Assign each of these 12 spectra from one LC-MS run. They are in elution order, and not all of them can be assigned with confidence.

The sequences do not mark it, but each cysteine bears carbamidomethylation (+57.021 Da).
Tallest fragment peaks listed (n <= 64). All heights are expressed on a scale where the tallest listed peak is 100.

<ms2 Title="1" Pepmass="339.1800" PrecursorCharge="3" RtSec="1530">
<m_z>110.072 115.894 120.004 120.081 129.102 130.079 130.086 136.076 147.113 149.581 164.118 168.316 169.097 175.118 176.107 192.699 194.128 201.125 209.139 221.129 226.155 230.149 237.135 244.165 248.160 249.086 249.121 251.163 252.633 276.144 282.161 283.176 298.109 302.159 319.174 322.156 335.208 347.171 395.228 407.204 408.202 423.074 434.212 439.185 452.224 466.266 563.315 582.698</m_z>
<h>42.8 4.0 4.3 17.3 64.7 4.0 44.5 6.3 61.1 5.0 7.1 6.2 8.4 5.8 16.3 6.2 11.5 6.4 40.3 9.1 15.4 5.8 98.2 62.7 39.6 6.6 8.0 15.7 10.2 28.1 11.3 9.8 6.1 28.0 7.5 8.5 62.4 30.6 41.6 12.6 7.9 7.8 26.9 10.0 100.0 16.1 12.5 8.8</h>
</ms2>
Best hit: HVTNPAFTK picked at isotope +1 (prob. 90%)
Peak annotations: 147.11 = y1 +K | 248.16 = y2 +T | 395.23 = y3 +F | 466.27 = y4 +A | 563.32 = y5 +P | 282.16 = y5^2+ | 237.14 = b2 +HV | 452.22 = b4 +TN | 129.10 = y1-H2O | 130.09 = y1-NH3 | 230.15 = y2-H2O | 434.21 = b4-H2O | 209.14 = a2 | 169.10 = internal PA | 201.13 = internal VT | 221.13 = internal FT-CO | 249.12 = internal FT | 110.07 = imm. H | 120.08 = imm. F

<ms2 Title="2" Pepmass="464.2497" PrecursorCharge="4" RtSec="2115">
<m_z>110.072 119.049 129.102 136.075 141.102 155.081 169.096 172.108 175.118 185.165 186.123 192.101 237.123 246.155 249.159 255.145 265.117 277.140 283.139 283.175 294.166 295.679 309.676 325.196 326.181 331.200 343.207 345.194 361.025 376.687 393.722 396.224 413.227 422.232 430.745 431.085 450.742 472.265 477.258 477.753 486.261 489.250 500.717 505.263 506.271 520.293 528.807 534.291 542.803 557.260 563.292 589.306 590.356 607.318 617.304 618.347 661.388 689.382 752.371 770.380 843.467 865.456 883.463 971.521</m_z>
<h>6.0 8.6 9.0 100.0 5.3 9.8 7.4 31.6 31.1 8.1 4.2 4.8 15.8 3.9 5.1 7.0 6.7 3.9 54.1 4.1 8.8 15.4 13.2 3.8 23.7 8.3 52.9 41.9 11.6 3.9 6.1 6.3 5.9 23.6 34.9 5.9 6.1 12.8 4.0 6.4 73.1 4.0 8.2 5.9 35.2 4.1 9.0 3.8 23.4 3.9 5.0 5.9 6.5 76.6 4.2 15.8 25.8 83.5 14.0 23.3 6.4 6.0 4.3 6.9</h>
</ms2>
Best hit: HRGPGLAPGQLYTYPAR (prob. 65%); alternatively HRGPGLAPGQIYTYPAR (prob. 30%)
Leucine and isoleucine cannot be told apart here.
Peak annotations, taking the likeliest candidate: 175.12 = y1 +R | 246.16 = y2 +A | 343.21 = y3 +P | 172.11 = y3^2+ | 506.27 = y4 +Y | 607.32 = y5 +T | 770.38 = y6 +Y | 883.46 = y7 +L | 294.17 = b2 +HR | 505.26 = b5 +GPG | 618.35 = b6 +L | 309.68 = b6^2+ | 689.38 = b7 +A | 345.19 = b7^2+ | 393.72 = b8^2+ +P | 422.23 = b9^2+ +G | 971.52 = b10 +Q | 486.26 = b10^2+ | 542.80 = b11^2+ +L | 325.20 = y3-H2O | 326.18 = y3-NH3 | 589.31 = y5-H2O | 752.37 = y6-H2O | 376.69 = y6-H2O^2+ | 865.46 = y7-H2O | 277.14 = b2-NH3 | 413.23 = b9-H2O^2+ | 477.26 = b10-H2O^2+ | 534.29 = b11-NH3^2+ | 661.39 = a7 | 141.10 = internal AP-CO | 155.08 = internal GP | 169.10 = internal AP | 237.12 = internal YT-CO | 265.12 = internal YT | 283.14 = internal PGQ | 396.22 = internal PGQL | 110.07 = imm. H | 136.08 = imm. Y

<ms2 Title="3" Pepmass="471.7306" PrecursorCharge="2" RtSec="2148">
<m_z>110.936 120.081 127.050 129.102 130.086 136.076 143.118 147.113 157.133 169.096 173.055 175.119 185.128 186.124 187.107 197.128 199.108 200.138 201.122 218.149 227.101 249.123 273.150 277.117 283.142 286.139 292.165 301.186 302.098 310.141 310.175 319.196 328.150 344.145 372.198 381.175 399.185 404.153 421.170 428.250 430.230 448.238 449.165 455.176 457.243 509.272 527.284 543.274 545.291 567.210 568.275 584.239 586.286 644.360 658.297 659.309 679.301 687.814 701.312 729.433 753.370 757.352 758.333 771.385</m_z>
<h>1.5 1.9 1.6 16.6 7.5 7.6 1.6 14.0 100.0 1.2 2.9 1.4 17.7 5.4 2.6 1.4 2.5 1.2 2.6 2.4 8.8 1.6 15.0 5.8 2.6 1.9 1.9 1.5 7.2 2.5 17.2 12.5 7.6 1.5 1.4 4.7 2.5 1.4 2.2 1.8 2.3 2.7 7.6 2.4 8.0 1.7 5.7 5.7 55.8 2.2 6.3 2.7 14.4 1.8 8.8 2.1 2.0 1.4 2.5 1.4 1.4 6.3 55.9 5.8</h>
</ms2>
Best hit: ALGDQ[+0.9840]FYK (prob. 99%)
Peak annotations: 147.11 = y1 +K | 310.18 = y2 +Y | 457.24 = y3 +F | 586.29 = y4 +Q[+0.9840] | 701.31 = y5 +D | 758.33 = y6 +G | 185.13 = b2 +AL | 129.10 = y1-H2O | 130.09 = y1-NH3 | 292.17 = y2-H2O | 568.28 = y4-H2O | 157.13 = a2 | 173.06 = internal GD | 249.12 = internal Q[+0.9840]F-CO | 277.12 = internal Q[+0.9840]F | 286.14 = internal LGD | 302.10 = internal GDQ[+0.9840] | 449.17 = internal GDQ[+0.9840]F | 120.08 = imm. F | 136.08 = imm. Y

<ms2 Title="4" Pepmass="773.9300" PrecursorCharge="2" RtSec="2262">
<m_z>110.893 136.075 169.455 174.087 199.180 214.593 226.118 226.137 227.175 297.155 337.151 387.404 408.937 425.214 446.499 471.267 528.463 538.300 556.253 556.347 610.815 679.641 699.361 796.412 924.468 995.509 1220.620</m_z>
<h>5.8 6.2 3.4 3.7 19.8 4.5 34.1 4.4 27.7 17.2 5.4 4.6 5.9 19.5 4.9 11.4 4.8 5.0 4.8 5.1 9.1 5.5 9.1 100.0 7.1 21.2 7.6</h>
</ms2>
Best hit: LLVPQAQPPMPAQR picked at isotope +1 (prob. 90%)
Peak annotations: 471.27 = y4 | 699.36 = y6 +PM | 796.41 = y7 +P | 924.47 = y8 +Q | 995.51 = y9 +A | 1220.62 = y11 +PQ | 610.82 = y11^2+ | 227.18 = b2 +LL | 199.18 = a2 | 226.12 = internal PQ | 297.16 = internal PQA | 425.21 = internal PQAQ

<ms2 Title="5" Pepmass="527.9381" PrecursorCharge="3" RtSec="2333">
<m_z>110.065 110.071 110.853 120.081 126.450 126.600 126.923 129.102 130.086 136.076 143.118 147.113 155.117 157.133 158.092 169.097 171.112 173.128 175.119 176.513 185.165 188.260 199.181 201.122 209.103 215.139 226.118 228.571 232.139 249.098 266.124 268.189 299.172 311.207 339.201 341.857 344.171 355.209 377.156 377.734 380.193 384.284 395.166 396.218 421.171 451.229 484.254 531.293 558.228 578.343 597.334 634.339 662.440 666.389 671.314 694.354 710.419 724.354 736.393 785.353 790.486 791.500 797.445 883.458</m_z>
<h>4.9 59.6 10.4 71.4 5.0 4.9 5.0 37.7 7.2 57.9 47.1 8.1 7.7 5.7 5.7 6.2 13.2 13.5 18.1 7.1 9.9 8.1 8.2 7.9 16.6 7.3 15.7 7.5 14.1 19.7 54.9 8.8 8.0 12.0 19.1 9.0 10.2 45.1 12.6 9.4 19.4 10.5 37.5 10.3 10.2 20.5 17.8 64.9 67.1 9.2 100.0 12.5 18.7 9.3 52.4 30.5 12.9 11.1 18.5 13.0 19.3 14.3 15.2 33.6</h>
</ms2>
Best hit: HQEYLNSILQ[+0.9840]HAK (prob. 99%)
Peak annotations: 147.11 = y1 +K | 355.21 = y3 +HA | 484.25 = y4 +Q[+0.9840] | 597.33 = y5 +L | 299.17 = y5^2+ | 710.42 = y6 +I | 797.45 = y7 +S | 266.12 = b2 +HQ | 395.17 = b3 +E | 558.23 = b4 +Y | 671.31 = b5 +L | 785.35 = b6 +N | 129.10 = y1-H2O | 130.09 = y1-NH3 | 201.12 = y2-NH3 | 249.10 = b2-NH3 | 377.16 = b3-H2O | 209.10 = internal HA | 380.19 = internal LQ[+0.9840]H | 421.17 = internal QEY | 451.23 = internal LQ[+0.9840]HA | 110.07 = imm. H | 136.08 = imm. Y

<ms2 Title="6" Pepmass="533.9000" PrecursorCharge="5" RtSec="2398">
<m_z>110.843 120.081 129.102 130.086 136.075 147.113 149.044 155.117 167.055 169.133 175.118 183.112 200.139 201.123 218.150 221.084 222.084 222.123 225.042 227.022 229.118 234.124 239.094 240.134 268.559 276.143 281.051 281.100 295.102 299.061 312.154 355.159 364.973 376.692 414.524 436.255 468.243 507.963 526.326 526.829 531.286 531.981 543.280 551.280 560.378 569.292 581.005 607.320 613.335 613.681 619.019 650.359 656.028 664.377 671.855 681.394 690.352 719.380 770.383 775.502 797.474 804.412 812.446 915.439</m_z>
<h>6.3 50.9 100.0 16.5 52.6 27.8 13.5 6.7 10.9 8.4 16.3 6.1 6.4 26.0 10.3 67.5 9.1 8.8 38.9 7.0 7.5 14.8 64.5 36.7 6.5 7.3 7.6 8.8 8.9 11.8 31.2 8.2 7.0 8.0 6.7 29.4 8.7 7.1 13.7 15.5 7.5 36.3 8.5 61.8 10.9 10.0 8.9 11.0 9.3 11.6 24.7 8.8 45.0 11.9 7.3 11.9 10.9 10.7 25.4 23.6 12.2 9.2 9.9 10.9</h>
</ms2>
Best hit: EKPVDLQNFGLRTDIYSKKTLAK picked at isotope +1 (prob. 90%)
Peak annotations: 147.11 = y1 +K | 218.15 = y2 +A | 560.38 = y5 +KTL | 775.50 = y7 +SK | 526.33 = y9^2+ +IY | 797.47 = y14^2+ | 531.98 = y14^3+ | 581.01 = y15^3+ +F | 619.02 = y16^3+ +N | 569.29 = b5 | 129.10 = y1-H2O | 130.09 = y1-NH3 | 200.14 = y2-H2O | 201.12 = y2-NH3 | 240.13 = b2-H2O | 436.26 = b4-H2O | 551.28 = b5-H2O | 276.14 = b5-H2O^2+ | 312.15 = internal PVD | 120.08 = imm. F | 136.08 = imm. Y | 526.83 = y9^2+ M+1

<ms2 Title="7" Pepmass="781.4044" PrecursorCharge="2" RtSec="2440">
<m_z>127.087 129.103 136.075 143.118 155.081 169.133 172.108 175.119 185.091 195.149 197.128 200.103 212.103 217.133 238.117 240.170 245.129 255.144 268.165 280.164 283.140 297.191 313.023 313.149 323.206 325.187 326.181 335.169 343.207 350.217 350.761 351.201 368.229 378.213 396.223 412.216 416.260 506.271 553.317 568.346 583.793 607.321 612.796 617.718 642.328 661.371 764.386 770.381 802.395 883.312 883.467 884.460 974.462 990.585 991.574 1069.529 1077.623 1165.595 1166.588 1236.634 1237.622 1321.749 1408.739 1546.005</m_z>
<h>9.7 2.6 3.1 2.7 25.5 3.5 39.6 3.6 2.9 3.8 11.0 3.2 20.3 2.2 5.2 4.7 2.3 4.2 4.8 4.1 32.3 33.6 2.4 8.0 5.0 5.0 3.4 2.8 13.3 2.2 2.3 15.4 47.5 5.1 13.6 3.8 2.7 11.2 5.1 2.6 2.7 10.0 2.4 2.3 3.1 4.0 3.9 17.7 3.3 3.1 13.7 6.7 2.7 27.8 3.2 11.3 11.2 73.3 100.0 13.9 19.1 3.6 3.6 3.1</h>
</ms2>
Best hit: GPGLAPGQ[+0.9840]LYTYPAR (prob. 65%); alternatively GPGLAPGQ[+0.9840]IYTYPAR (prob. 30%)
Leucine and isoleucine cannot be told apart here.
Peak annotations, taking the likeliest candidate: 175.12 = y1 +R | 343.21 = y3 +PA | 506.27 = y4 +Y | 607.32 = y5 +T | 770.38 = y6 +Y | 883.47 = y7 +L | 1069.53 = y9 +GQ[+0.9840] | 1166.59 = y10 +P | 583.79 = y10^2+ | 1237.62 = y11 +A | 155.08 = b2 +GP | 212.10 = b3 +G | 325.19 = b4 +L | 396.22 = b5 +A | 326.18 = y3-NH3 | 378.21 = b5-H2O | 127.09 = a2 | 297.19 = a4 | 368.23 = a5 | 268.17 = internal PGL | 136.08 = imm. Y

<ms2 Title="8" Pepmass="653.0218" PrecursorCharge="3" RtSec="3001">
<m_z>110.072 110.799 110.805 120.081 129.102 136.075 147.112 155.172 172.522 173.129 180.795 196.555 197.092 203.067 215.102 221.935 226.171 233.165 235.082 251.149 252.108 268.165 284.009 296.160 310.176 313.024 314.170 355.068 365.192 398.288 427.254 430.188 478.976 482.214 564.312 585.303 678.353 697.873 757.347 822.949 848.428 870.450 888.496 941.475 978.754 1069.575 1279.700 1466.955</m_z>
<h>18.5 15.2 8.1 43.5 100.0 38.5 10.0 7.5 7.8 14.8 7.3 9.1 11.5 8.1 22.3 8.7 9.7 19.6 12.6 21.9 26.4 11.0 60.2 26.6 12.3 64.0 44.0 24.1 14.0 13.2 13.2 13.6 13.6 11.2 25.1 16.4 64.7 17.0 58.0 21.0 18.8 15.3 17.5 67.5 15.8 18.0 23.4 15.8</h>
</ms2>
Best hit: [+42.0106]-ATVIHNPLKALGDQFYK (prob. 99%)
Peak annotations: 147.11 = y1 +K | 310.18 = y2 +Y | 585.30 = y4 +QF | 757.35 = y6 +GD | 941.48 = y8 +AL | 1069.58 = y9 +K | 1279.70 = y11 +PL | 215.10 = b2 +[+42.0106]-AT | 314.17 = b3 +V | 427.25 = b4 +I | 564.31 = b5 +H | 678.35 = b6 +N | 888.50 = b8 +PL | 129.10 = y1-H2O | 197.09 = b2-H2O | 296.16 = b3-H2O | 251.15 = internal IH | 252.11 = internal HN | 365.19 = internal IHN | 110.07 = imm. H | 120.08 = imm. F | 136.08 = imm. Y

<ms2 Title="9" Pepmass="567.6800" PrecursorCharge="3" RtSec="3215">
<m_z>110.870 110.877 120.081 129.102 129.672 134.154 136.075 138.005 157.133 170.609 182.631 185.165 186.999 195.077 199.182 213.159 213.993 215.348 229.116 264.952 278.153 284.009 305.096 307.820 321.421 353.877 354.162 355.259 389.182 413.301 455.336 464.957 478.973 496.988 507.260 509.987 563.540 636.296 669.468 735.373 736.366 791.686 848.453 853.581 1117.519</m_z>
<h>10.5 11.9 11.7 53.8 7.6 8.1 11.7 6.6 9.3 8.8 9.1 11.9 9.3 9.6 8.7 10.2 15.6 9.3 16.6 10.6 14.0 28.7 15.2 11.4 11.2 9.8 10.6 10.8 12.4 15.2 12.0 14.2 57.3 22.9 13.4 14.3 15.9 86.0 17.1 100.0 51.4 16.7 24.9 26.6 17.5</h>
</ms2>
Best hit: KIKSLVALLVETQMK (prob. 90%)
Peak annotations: 278.15 = y2 +MK | 507.26 = y4 +TQ | 636.30 = y5 +E | 735.37 = y6 +V | 848.45 = y7 +L | 669.47 = b6 | 853.58 = b8 +AL | 129.10 = y1-H2O | 389.18 = y3-NH3

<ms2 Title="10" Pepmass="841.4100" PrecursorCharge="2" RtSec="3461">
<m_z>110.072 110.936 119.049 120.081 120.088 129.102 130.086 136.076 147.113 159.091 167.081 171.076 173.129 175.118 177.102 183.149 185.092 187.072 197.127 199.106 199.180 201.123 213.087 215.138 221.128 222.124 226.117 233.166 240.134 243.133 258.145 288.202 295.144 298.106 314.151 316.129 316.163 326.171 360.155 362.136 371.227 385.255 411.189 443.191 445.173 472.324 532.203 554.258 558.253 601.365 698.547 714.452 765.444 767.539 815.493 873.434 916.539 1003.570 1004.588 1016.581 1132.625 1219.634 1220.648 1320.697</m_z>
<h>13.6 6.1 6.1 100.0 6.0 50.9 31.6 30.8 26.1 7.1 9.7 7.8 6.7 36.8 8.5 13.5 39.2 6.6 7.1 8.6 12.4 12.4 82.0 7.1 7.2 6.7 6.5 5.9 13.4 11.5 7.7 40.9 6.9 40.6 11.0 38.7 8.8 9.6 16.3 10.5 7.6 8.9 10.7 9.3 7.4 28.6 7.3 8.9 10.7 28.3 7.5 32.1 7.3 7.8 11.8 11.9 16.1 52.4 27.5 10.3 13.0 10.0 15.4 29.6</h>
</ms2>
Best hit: [+42.0106]-DGFTSESTTLEALLR (prob. 90%)
Peak annotations: 175.12 = y1 +R | 288.20 = y2 +L | 472.32 = y4 +AL | 601.37 = y5 +E | 714.45 = y6 +L | 815.49 = y7 +T | 916.54 = y8 +T | 1003.57 = y9 +S | 1132.63 = y10 +E | 1219.63 = y11 +S | 1320.70 = y12 +T | 362.14 = b3 +[+42.0106]-DGF | 445.17 = b4-H2O | 532.20 = b5-H2O | 187.07 = a2 | 120.08 = imm. F

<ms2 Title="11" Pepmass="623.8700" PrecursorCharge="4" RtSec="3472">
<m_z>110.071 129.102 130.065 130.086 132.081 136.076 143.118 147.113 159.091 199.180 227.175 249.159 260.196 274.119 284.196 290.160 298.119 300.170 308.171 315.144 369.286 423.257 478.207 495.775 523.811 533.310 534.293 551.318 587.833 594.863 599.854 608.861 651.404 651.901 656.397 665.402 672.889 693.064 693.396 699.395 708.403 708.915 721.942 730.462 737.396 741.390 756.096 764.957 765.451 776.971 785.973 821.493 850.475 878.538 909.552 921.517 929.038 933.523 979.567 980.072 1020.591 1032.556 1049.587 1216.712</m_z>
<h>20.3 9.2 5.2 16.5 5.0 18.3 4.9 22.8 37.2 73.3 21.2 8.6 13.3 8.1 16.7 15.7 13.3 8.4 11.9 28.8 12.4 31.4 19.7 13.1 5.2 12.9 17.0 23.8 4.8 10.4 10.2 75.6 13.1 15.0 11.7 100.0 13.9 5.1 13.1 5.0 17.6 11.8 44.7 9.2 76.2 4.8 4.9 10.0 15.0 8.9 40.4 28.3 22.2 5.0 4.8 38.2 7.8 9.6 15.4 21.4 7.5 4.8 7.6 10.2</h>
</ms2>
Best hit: LLGIHTQTRPVIIQALWQYIK picked at isotope +1 (prob. 90%)
Peak annotations: 147.11 = y1 +K | 260.20 = y2 +I | 423.26 = y3 +Y | 551.32 = y4 +Q | 737.40 = y5 +W | 850.48 = y6 +L | 921.52 = y7 +A | 929.04 = y15^2+ | 979.57 = y16^2+ +T | 227.18 = b2 +LL | 284.20 = b3 +G | 1020.59 = b9 | 1216.71 = b11 +PV | 608.86 = b11^2+ | 665.40 = b12^2+ +I | 721.94 = b13^2+ +I | 785.97 = b14^2+ +Q | 821.49 = b15^2+ +A | 129.10 = y1-H2O | 130.09 = y1-NH3 | 533.31 = y4-H2O | 534.29 = y4-NH3 | 1032.56 = y8-NH3 | 599.85 = b11-H2O^2+ | 656.40 = b12-H2O^2+ | 776.97 = b14-H2O^2+ | 199.18 = a2 | 300.17 = internal LW | 308.17 = internal GIH | 315.14 = internal WQ | 478.21 = internal WQY | 110.07 = imm. H | 136.08 = imm. Y | 159.09 = imm. W | 980.07 = y16^2+ M+1

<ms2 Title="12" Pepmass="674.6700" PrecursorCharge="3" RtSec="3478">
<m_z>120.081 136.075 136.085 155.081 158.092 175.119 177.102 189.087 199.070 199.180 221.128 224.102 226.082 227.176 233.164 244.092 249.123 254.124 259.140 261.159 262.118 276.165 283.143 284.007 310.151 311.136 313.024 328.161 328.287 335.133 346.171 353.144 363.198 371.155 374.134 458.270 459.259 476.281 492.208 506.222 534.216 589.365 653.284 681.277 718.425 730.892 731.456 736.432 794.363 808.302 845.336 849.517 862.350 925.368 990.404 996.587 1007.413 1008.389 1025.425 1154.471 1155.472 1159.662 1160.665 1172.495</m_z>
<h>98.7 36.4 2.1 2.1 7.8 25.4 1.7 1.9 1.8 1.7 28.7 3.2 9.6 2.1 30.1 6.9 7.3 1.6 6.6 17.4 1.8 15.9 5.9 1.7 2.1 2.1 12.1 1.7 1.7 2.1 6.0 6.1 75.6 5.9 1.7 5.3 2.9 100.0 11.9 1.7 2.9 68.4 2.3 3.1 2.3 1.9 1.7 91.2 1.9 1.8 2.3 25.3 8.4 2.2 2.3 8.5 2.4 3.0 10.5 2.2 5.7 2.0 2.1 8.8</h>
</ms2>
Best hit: TFNEPGSEYFIFLLSTR picked at isotope +1 (prob. 90%)
Peak annotations: 175.12 = y1 +R | 276.17 = y2 +T | 363.20 = y3 +S | 476.28 = y4 +L | 589.37 = y5 +L | 736.43 = y6 +F | 849.52 = y7 +I | 996.59 = y8 +F | 249.12 = b2 +TF | 492.21 = b4 +NE | 862.35 = b8 | 1025.43 = b9 +Y | 1172.50 = b10 +F | 158.09 = y1-NH3 | 259.14 = y2-NH3 | 346.17 = y3-NH3 | 458.27 = y4-H2O | 459.26 = y4-NH3 | 718.43 = y6-H2O | 845.34 = b8-NH3 | 1007.41 = b9-H2O | 1008.39 = b9-NH3 | 1154.47 = b10-H2O | 221.13 = a2 | 155.08 = internal PG | 189.09 = internal ST | 199.18 = internal LL-CO | 226.08 = internal NE-H2O | 227.18 = internal LL | 233.16 = internal FI-CO | 244.09 = internal NE | 261.16 = internal FI | 262.12 = internal FN | 283.14 = internal YF-CO | 311.14 = internal YF | 371.16 = internal EPGS | 534.22 = internal PGSEY | 120.08 = imm. F | 136.08 = imm. Y | 1155.47 = b10-H2O M+1

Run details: The sample was prepared from Homo sapiens. Proteolysis: trypsin. The technique used to fragment the peptides was HCD.